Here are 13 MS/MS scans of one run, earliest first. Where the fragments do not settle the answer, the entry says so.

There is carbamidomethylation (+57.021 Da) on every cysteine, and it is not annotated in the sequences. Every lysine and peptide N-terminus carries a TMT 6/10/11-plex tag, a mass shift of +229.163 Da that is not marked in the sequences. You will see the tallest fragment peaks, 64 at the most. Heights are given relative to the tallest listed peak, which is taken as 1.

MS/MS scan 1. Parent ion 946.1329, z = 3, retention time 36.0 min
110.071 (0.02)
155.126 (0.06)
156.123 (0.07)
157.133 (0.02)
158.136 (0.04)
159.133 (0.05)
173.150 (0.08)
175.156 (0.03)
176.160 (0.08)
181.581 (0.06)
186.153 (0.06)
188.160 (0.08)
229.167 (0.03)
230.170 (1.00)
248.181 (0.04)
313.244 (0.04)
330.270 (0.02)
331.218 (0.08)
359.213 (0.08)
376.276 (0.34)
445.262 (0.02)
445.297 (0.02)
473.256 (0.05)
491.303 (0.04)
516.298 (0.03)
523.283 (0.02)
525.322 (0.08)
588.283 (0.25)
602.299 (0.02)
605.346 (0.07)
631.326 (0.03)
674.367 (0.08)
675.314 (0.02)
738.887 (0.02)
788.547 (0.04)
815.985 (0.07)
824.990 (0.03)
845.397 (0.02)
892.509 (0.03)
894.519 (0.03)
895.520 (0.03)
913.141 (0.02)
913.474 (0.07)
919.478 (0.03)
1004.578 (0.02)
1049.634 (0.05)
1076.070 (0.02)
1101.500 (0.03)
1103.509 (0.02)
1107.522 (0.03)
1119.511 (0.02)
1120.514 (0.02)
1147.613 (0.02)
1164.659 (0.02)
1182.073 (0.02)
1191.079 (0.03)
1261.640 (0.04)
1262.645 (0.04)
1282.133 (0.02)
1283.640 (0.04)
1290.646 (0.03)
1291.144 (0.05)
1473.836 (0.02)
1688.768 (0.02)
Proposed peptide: ENDSKNDS(ph)ENDSKNDK selected as M+1
Reliability: 99%
Formula: C101[13C]16H192N27[15N]4O47P; Protein match: Uncharacterized protein (PF3D7_1014900, Q8IJP6)
Fragment annotation:
230.170  cleaved tag
331.218  a1
359.213  b1
376.276  y1
445.262  a2
473.256  b2
491.303  y2
525.322  y5^2+
588.283  b3
605.346  y3
631.326  b7^2+
674.367  internal NDSK
675.314  b4
738.887  y9-H3PO4^2+
845.397  y10^2+
913.141  prec-H3PO4^3+
913.474  prec-H3PO4^3+ isotope
1049.634  y5
1107.522  b13-NH3^2+
1164.659  y6
1182.073  y14^2+
1261.640  b7
1262.645  b7 isotope
1688.768  b11-H3PO4

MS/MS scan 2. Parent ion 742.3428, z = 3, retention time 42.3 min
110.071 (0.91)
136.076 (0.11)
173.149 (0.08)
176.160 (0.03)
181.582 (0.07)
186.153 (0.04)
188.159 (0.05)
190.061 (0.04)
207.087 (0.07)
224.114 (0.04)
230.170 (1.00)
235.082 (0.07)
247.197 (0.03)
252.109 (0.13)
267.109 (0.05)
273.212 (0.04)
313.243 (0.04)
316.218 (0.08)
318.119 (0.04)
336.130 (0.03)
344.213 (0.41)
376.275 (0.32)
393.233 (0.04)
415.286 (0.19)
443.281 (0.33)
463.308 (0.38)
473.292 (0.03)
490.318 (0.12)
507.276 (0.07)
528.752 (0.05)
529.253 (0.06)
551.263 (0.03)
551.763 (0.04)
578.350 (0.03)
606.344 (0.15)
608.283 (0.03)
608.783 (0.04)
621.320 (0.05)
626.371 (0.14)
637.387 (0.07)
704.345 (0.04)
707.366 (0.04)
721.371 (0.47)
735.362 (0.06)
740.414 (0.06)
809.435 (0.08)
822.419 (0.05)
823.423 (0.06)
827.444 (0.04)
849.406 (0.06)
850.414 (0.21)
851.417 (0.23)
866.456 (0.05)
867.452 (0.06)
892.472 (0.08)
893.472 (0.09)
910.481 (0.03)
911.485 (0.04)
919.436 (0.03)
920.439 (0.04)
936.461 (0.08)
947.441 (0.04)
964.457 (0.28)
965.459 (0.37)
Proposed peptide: NVYDENHNT(ph)SNYSK selected as M+2
Reliability: 65%
Other candidates: NVYDENHNTS(ph)NYSK selected as M+2 (confidence 35%)
Protein match: Conserved oligomeric Golgi complex subunit 2, putative (PF3D7_1130500, Q8II59)
Fragment annotation, taking the likeliest candidate:
110.071  H immonium
136.076  Y immonium
224.114  internal NH-CO
230.170  cleaved tag
252.109  internal NH
316.218  a1
344.213  b1
376.275  y1
415.286  a2
443.281  b2
463.308  y2
551.263  b7^2+
551.763  b7^2+ isotope
578.350  a3
606.344  b3
608.283  b8^2+
608.783  b8^2+ isotope
626.371  y3
704.345  b4-NH3
721.371  b4
740.414  y4
809.435  y5-H2O
822.419  a5
823.423  a5 isotope
827.444  y5
850.414  b5
851.417  b5 isotope
910.481  y6-H3PO4
911.485  y6-H3PO4 isotope
936.461  a6
964.457  b6
965.459  b6 isotope

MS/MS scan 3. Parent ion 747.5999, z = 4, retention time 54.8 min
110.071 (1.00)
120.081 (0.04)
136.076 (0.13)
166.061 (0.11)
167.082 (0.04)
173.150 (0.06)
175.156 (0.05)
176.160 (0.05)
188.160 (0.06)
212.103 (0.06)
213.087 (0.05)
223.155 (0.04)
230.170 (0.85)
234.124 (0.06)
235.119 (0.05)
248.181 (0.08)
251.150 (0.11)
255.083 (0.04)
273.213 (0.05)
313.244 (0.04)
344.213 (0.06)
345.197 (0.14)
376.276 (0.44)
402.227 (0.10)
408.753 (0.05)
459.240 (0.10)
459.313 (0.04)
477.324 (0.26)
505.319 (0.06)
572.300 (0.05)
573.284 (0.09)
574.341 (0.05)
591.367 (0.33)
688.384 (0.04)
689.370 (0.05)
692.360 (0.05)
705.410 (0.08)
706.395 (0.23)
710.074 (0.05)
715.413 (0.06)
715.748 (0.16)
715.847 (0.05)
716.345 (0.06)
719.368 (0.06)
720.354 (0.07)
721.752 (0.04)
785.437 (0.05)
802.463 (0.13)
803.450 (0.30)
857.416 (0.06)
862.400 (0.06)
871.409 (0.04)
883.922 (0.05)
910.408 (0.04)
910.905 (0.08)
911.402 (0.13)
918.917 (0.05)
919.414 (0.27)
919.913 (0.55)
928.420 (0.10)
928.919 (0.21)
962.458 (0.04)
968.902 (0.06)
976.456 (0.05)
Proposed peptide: N(deam)NNFHYARNS(ph)YEDIHPNNTK
Reliability: 75%
Other candidates: NN(deam)NFHYARNS(ph)YEDIHPNNTK (confidence 15%)
Protein match: RNA helicase (PF3D7_0518500, A0A5K1K868)
Fragment annotation, taking the likeliest candidate:
110.071  H immonium
120.081  F immonium
136.076  Y immonium
212.103  internal PN
223.155  internal IH-CO
230.170  cleaved tag
235.119  internal HP
251.150  internal IH
345.197  b1
376.276  y1
459.240  b2
459.313  y2-H2O
477.324  y2
573.284  b3
574.341  y3-NH3
591.367  y3
688.384  y4-NH3
692.360  a4
705.410  y4
715.847  b10-H3PO4^2+
716.345  b10-H3PO4^2+ isotope
720.354  b4
785.437  y5-NH3
802.463  y5
857.416  b5
919.414  b13-H3PO4^2+
919.913  b13-H3PO4^2+ isotope

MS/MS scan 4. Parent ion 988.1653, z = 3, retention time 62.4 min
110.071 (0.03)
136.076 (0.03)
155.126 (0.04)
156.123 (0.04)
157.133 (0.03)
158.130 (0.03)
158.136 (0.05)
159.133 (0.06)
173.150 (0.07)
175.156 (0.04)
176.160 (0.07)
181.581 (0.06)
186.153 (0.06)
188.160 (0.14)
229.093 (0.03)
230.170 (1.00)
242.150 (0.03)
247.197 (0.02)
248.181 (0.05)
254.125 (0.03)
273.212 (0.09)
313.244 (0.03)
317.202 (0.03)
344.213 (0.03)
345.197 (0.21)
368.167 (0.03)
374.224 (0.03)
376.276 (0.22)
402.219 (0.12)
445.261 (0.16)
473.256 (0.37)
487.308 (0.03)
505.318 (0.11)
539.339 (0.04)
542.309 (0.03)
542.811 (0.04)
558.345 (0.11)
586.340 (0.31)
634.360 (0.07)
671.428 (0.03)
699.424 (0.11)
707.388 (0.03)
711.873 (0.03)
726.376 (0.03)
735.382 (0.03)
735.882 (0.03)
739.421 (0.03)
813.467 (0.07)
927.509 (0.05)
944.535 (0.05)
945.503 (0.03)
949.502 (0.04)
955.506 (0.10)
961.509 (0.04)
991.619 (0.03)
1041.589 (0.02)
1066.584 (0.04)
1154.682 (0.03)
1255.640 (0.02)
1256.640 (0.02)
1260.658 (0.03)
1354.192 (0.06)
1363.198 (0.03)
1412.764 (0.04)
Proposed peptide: DGAIINNRPSS(ph)DEEYKEEK selected as M+1
Reliability: 55%
Other candidates: DGAIINNRPS(ph)SDEEYKEEK selected as M+1 (confidence 45%)
Protein match: Niemann-Pick type C1-related protein (NCR1, Q8I266)
Fragment annotation, taking the likeliest candidate:
136.076  Y immonium
229.093  internal NN
230.170  cleaved tag
242.150  internal GAI
317.202  a1
345.197  b1
374.224  a2
376.276  y1
402.219  b2
445.261  a3
473.256  b3
487.308  y2-H2O
505.318  y2
542.309  b8^2+
542.811  b8^2+ isotope
558.345  a4
586.340  b4
634.360  y3
671.428  a5
699.424  b5
726.376  b12-H3PO4^2+
813.467  b6
927.509  b7
991.619  y4
1066.584  b8-NH3
1154.682  y5
1412.764  y7

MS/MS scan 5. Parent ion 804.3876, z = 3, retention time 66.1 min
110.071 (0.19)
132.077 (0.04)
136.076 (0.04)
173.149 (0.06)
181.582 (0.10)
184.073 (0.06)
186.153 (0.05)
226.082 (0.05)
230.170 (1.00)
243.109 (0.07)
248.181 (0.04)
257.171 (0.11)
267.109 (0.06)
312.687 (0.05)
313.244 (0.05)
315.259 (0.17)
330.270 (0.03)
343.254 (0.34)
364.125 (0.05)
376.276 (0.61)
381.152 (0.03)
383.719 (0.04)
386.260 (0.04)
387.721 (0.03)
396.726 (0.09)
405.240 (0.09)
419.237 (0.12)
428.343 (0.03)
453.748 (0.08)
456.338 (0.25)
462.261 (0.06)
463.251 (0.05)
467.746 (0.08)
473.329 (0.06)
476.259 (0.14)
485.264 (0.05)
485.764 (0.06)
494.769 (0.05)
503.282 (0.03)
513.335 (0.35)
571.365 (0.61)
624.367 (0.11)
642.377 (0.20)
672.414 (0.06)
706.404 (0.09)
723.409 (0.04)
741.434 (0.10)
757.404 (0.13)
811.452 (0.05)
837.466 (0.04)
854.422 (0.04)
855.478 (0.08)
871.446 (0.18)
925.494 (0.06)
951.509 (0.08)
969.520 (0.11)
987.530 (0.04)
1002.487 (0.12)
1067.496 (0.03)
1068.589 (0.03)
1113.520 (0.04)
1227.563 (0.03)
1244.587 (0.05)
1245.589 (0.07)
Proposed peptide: IIDTS(ph)NNVNQMNDEHK selected as M+1
Reliability: 98%
Formula: C91[13C]8H163N26[15N]2O37PS; Protein match: Uncharacterized protein (PF3D7_0710200, Q8IBY8)
Fragment annotation:
110.071  H immonium
230.170  cleaved tag
243.109  internal NQ
257.171  y2^2+
267.109  internal EH
312.687  y3-H2O^2+
315.259  a1
343.254  b1
376.276  y1
428.343  a2
456.338  b2
513.335  y2
571.365  b3
624.367  y3-H2O
642.377  y3
672.414  b4
741.434  b5-H3PO4
757.404  y4
854.422  y5-NH3
855.478  b6-H3PO4
871.446  y5
969.520  b7-H3PO4
1002.487  y6
1067.496  b7
1068.589  b8-H3PO4
1113.520  y7-NH3
1227.563  y8-NH3
1244.587  y8
1245.589  y8 isotope

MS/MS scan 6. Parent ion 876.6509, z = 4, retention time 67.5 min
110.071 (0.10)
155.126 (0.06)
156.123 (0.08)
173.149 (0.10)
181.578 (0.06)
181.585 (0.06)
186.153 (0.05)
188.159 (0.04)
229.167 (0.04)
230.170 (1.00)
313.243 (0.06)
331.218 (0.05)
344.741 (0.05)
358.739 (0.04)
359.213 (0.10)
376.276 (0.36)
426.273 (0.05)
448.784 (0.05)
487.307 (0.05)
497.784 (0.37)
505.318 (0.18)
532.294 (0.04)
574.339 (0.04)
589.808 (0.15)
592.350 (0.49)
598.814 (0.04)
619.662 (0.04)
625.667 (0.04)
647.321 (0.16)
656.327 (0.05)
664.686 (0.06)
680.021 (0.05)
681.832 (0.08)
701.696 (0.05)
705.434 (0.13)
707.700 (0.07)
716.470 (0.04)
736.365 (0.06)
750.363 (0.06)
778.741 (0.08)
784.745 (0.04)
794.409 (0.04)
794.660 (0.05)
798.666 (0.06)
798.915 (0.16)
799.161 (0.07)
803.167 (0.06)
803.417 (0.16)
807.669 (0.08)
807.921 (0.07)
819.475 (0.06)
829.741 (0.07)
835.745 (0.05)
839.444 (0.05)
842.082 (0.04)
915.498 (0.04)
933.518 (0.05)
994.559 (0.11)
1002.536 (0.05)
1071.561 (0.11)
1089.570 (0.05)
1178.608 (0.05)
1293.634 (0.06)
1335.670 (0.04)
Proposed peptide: EKYDS(ph)DDS(ph)HKYTSS(ph)NNLSEK
Reliability: 25%
Other candidates: EKYDS(ph)DDSHKY(ph)TSS(ph)NNLSEK (confidence 20%); EKYDS(ph)DDSHKYT(ph)SS(ph)NNLSEK (confidence 20%); EKYDS(ph)DDS(ph)HKYTS(ph)SNNLSEK (confidence 10%); none of these (confidence 25%)
Fragment annotation, taking the likeliest candidate:
110.071  H immonium
230.170  cleaved tag
331.218  a1
358.739  b2^2+
359.213  b1
376.276  y1
487.307  y2-H2O
497.784  b4^2+
505.318  y2
532.294  b5-H3PO4^2+
574.339  y3-H2O
589.808  b6-H3PO4^2+
592.350  y3
647.321  b7-H3PO4^2+
705.434  y4
716.470  b2
819.475  y5
933.518  y6
994.559  b4
1002.536  y7-H3PO4
1089.570  y8-H3PO4
1178.608  b6-H3PO4
1293.634  b7-H3PO4

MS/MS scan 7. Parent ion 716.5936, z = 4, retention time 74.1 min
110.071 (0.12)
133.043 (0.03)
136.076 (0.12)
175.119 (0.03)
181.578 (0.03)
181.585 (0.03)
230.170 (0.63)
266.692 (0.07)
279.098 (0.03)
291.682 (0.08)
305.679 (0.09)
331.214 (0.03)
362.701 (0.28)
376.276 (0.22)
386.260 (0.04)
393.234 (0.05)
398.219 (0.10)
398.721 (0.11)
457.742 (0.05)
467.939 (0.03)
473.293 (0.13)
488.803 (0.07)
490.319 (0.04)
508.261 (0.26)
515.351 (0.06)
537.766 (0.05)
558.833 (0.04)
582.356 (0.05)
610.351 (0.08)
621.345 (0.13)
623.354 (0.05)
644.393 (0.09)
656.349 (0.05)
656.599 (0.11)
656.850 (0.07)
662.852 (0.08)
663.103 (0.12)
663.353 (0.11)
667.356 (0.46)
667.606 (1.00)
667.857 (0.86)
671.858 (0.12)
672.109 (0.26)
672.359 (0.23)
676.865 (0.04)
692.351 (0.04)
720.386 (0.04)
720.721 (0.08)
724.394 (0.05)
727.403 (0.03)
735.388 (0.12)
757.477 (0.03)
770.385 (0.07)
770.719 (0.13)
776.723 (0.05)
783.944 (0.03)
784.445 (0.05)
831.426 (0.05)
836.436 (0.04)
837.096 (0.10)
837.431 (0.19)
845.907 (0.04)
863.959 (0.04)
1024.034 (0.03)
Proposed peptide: YDINTS(ph)CISREGT(ph)TTLERK selected as M+1
Reliability: 55%
Other candidates: YDINTSCIS(ph)REGT(ph)TTLERK selected as M+1 (confidence 25%); YDINTS(ph)CISREGTT(ph)TLERK selected as M+1 (confidence 5%); YDINT(ph)SCISREGT(ph)TTLERK selected as M+1 (confidence 5%)
Protein match: Calcium-dependent protein kinase 2 (CDPK2, Q8ICR0)
Fragment annotation, taking the likeliest candidate:
133.043  C(cam) immonium
136.076  Y immonium
230.170  cleaved tag
266.692  y2^2+
331.214  y3^2+
376.276  y1
393.234  b1
488.803  y6^2+
508.261  b2
515.351  y2-NH3
558.833  y8-H3PO4^2+
621.345  b3
623.354  y9-H3PO4^2+
644.393  y3-NH3
735.388  b4
757.477  y4-NH3
836.436  b5

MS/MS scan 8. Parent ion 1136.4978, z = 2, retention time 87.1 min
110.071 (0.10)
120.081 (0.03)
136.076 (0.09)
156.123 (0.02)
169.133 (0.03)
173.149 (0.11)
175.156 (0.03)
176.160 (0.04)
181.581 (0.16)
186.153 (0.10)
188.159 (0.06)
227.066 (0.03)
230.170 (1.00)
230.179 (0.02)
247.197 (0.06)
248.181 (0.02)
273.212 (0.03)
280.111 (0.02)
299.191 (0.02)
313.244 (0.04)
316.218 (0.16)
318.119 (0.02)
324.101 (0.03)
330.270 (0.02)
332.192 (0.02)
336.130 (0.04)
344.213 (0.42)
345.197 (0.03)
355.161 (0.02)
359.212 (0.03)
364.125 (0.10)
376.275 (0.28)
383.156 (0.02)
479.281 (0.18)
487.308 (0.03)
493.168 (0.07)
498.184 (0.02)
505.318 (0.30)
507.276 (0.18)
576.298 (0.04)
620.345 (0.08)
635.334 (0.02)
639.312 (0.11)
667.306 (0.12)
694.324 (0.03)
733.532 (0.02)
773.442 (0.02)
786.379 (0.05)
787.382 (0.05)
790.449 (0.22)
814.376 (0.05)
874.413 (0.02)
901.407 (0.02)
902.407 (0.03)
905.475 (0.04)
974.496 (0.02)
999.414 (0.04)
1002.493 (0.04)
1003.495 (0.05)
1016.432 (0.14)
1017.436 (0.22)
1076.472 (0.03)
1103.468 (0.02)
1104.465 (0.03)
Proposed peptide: NYCFSDSPS(ph)N(deam)GIDEK
Reliability: 90%
Formula: C88[13C]8H145N20[15N]2O37PS; Protein match: Uncharacterized protein (PF3D7_1014900, Q8IJP6)
Fragment annotation:
120.081  F immonium
136.076  Y immonium
230.170  cleaved tag
316.218  a1
324.101  internal YC
344.213  b1
376.275  y1
479.281  a2
487.308  y2-H2O
505.318  y2
507.276  b2
620.345  y3
639.312  a3
667.306  b3
786.379  a4
790.449  y5
814.376  b4
901.407  b5
905.475  y6
974.496  y7-H3PO4
999.414  b6-NH3
1016.432  b6
1103.468  b7

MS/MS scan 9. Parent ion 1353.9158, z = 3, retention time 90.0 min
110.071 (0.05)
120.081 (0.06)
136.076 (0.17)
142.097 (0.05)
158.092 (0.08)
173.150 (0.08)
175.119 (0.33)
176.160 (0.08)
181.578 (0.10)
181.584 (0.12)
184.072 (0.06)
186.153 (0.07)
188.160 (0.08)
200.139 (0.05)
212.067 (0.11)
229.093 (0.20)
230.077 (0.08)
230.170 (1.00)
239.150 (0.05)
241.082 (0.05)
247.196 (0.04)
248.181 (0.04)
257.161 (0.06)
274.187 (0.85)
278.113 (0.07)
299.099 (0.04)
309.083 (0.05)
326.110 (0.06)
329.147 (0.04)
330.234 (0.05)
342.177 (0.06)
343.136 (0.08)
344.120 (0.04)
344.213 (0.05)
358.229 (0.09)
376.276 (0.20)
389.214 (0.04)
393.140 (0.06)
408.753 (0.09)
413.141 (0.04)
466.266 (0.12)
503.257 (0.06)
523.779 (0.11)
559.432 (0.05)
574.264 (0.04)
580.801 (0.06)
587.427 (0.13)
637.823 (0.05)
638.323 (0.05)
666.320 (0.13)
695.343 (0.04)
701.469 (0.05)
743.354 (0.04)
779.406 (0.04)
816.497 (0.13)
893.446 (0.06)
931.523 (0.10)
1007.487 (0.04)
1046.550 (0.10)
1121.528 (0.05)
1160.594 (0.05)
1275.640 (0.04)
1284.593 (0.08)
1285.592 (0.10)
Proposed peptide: KNDDDNNNNS(ph)DNNFCNNNIYNNNIYNDVR selected as M+1
Reliability: 70%
Other candidates: KNDDDNNN(deam)NS(ph)DNNFCNNNIYNNNIYNDVR (confidence 5%); none of these (confidence 25%)
Fragment annotation, taking the likeliest candidate:
120.081  F immonium
136.076  Y immonium
158.092  y1-NH3
175.119  y1
229.093  internal NN
230.077  internal ND
230.170  cleaved tag
257.161  y2-NH3
274.187  y2
278.113  internal YN
329.147  internal NDV
342.177  internal NNI
343.136  internal NNN
344.120  internal DNN
389.214  y3
393.140  internal YND
408.753  b3^2+
466.266  b4^2+
503.257  y4
523.779  b5^2+
559.432  a1
580.801  b6^2+
587.427  b1
637.823  b7^2+
638.323  b7^2+ isotope
666.320  y5
701.469  b2
743.354  b9-NH3^2+
779.406  y6
816.497  b3
893.446  y7
931.523  b4
1007.487  y8
1046.550  b5
1121.528  y9
1160.594  b6
1284.593  y10
1285.592  y10 isotope

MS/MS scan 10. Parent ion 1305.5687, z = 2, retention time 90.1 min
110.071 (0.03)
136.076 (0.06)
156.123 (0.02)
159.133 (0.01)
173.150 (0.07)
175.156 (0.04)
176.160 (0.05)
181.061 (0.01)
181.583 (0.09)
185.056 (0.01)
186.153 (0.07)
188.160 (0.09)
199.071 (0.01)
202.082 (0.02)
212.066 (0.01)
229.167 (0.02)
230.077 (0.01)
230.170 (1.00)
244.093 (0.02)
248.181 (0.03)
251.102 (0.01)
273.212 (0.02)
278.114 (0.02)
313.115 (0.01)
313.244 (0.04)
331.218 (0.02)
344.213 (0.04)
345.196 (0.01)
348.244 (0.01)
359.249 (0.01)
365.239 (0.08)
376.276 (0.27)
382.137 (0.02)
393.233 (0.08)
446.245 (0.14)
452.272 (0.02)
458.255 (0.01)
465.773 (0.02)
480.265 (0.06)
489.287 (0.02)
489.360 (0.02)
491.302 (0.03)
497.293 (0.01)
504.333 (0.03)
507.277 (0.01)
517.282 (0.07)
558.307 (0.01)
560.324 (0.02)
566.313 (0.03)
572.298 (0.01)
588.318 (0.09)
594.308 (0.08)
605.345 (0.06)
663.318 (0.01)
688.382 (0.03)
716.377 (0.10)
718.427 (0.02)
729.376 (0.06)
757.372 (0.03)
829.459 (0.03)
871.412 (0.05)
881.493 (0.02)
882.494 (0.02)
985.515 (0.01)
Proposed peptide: YSNYNSS(ph)ENMNDYINDK selected as M+1
Reliability: 50%
Other candidates: YSNYNS(ph)SENMNDYINDK selected as M+1 (confidence 45%)
Protein match: Maspardin (PF3D7_1441600, Q8IL54)
Fragment annotation, taking the likeliest candidate:
136.076  Y immonium
230.170  cleaved tag
359.249  y1-NH3
365.239  a1
376.276  y1
393.233  b1
452.272  a2
480.265  b2
491.302  y2
566.313  a3
588.318  y3-NH3
594.308  b3
605.345  y3
718.427  y4
729.376  a4
757.372  b4
871.412  b5
881.493  y5
882.494  y5 isotope

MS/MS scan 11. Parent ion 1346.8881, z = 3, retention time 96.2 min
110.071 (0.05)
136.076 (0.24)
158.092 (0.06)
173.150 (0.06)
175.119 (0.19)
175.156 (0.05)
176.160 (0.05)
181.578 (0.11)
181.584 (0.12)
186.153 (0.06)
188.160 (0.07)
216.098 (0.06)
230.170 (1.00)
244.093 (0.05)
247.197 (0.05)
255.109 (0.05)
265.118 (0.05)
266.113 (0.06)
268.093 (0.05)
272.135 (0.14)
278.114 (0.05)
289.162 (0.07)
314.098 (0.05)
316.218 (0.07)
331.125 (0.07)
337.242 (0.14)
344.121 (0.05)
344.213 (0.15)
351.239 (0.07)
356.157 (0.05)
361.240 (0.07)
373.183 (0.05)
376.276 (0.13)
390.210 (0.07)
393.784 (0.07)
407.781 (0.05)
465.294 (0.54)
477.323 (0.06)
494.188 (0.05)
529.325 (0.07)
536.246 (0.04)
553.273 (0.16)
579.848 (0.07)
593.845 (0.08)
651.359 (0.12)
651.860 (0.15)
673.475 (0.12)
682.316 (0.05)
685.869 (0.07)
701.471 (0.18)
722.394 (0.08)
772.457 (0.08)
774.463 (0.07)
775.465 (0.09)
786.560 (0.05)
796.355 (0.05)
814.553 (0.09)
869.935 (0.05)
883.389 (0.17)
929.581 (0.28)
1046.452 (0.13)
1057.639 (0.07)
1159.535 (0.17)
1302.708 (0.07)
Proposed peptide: NKIDQEDS(ph)TM(ox)S(ph)DEYNMNNDLYSNEYTNR selected as M+1
Reliability: 40%
Other candidates: NKIDQEDS(ph)TM(ox)SDEY(ph)NMNNDLYSNEYTNR selected as M+1 (confidence 30%); NKIDQEDS(ph)T(ph)M(ox)SDEYNMNNDLYSNEYTNR selected as M+1 (confidence 15%); NKIDQEDST(ph)MS(ph)DEYNM(ox)NNDLYSNEYTNR selected as M+1 (confidence 5%)
Protein match: Uncharacterized protein (PF3D7_1241200, Q8I517)
Fragment annotation, taking the likeliest candidate:
136.076  Y immonium
158.092  y1-NH3
175.119  y1
216.098  internal TN
230.170  cleaved tag
244.093  internal DQ
265.118  internal YT
272.135  y2-NH3
278.114  internal YN
289.162  y2
316.218  a1
331.125  internal SNE
344.121  internal NND
344.213  b1
351.239  b2^2+
373.183  y3-NH3
390.210  y3
407.781  b3^2+
465.294  b4^2+
494.188  internal YSNE
529.325  b5^2+
536.246  y4-NH3
553.273  y4
593.845  b6^2+
651.359  b7^2+
651.860  b7^2+ isotope
673.475  a2
682.316  y5
685.869  b8-H3PO4^2+
701.471  b2
786.560  a3
796.355  y6
814.553  b3
883.389  y7
929.581  b4
1046.452  y8
1057.639  b5
1159.535  y9

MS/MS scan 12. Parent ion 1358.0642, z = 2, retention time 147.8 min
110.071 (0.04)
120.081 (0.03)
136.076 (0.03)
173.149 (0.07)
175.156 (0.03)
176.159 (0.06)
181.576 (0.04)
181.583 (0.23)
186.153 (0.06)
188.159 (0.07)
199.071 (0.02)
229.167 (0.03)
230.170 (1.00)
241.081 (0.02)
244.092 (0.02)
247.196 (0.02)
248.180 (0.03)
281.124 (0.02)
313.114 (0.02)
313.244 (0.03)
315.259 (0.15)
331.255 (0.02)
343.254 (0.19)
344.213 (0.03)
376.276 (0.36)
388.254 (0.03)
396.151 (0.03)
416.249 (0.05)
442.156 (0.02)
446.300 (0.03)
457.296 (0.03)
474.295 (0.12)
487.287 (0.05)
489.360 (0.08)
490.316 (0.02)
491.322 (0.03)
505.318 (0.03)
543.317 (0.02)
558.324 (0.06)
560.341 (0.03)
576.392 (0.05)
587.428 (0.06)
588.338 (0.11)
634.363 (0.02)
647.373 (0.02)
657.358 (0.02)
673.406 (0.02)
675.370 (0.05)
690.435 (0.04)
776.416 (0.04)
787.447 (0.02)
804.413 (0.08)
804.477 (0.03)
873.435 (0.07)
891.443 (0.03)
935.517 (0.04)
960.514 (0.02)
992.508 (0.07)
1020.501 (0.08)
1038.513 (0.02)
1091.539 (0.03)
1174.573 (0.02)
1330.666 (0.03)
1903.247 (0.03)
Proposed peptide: not identified

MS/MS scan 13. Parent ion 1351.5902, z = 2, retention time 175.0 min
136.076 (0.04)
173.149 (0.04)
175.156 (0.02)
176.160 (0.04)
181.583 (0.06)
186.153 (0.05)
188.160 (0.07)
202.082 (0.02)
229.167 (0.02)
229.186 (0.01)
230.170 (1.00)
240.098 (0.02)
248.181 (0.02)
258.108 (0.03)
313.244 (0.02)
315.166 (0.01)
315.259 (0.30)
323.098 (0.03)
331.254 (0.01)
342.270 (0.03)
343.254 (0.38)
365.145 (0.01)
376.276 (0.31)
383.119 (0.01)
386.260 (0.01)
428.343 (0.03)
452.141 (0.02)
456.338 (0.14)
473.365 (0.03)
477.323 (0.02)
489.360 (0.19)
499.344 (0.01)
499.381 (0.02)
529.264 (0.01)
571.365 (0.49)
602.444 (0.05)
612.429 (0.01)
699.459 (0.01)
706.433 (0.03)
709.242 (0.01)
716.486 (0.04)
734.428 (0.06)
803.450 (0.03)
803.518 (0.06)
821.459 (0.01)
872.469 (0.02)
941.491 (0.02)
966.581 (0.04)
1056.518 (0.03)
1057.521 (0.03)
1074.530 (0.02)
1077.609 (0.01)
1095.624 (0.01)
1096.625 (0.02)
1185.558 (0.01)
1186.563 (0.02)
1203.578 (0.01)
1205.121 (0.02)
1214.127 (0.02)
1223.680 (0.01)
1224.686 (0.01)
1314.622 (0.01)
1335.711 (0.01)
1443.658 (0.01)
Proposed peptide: IIDYS(ph)S(ph)S(ph)DEQEYSNILK
Reliability: 50%
Other candidates: none of these (confidence 50%)
Fragment annotation:
136.076  Y immonium
202.082  internal SN
230.170  cleaved tag
240.098  internal EQ-H2O
258.108  internal EQ
315.166  internal SNI
315.259  a1
343.254  b1
365.145  internal YSN
376.276  y1
428.343  a2
456.338  b2
489.360  y2
571.365  b3
602.444  y3
699.459  y4-NH3
706.433  a4
716.486  y4
734.428  b4
803.450  b5-H3PO4
803.518  y5
966.581  y6
1077.609  y7-H2O
1095.624  y7
1096.625  y7 isotope
1223.680  y8
1224.686  y8 isotope

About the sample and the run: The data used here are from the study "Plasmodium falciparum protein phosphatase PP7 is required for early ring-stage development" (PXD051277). The specimen is from Plasmodium falciparum 3D7. Recorded for this sample: strain: 3D7 DiCre PP7-HA:loxP; material: schizonts (saponin-lysed parasite pellet); medium: RPMI 1640 with Albumax II in human erythrocytes; extract: SMOAC phosphopeptide enrichment, basic reversed-phase fractionation; tmt channels: vehicle (DMSO) vs rapamycin-induced PP7 disruption, 5 each; fraction: fraction 4. Protein cleavage by trypsin. Spectra were acquired by HCD fragmentation; the instrument was Orbitrap Eclipse.